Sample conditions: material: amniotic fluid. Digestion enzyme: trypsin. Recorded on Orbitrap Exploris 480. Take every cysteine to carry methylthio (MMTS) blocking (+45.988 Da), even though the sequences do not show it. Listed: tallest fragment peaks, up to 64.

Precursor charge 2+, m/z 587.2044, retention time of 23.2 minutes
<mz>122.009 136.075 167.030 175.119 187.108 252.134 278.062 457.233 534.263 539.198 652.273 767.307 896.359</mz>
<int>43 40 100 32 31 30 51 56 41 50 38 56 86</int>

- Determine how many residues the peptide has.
  Number of residues: 9.

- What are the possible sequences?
  CQEDLCNEK
How sure: very strong
Close rivals: none

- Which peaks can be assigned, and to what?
  y7 (896.359), y6 (767.307), b2 (278.062), y4 (539.198), a1 (122.009), y5 (652.273)

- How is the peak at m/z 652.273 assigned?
  Peak at m/z 652.273, assigned y5: the last 5 residues (LCNEK), charge 1+.

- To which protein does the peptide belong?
  Lymphocyte antigen 6D (LY6D, Q14210), residues 87 to 95.